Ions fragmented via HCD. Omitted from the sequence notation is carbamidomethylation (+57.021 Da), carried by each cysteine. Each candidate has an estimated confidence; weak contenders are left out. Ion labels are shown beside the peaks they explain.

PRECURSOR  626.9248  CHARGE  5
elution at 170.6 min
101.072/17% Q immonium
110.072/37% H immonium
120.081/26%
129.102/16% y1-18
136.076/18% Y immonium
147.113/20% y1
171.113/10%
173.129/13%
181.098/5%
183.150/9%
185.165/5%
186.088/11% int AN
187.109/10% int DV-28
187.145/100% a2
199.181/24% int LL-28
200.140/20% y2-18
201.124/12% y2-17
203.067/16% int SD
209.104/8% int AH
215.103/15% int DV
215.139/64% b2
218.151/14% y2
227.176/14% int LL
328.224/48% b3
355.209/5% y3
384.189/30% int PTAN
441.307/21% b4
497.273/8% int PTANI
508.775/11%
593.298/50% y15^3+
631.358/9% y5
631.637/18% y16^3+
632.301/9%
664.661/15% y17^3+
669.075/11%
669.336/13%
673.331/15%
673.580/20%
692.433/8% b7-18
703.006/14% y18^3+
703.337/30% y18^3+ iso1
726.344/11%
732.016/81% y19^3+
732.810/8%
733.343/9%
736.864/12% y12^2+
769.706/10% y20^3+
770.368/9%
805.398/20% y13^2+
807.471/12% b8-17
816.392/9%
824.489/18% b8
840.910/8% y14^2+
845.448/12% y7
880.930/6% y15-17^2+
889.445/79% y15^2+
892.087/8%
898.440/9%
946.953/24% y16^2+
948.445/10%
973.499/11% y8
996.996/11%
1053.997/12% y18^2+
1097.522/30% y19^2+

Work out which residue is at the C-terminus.
Lysine (K)

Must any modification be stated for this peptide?
No, there is none to report.

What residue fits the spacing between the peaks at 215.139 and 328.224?
The peaks are 113.085 apart, matching leucine or isoleucine (L/I) with residue mass 113.084.

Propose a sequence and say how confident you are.
TLLLPTANISDVDPAHAQHYQDVLYHAK
Confidence: 99%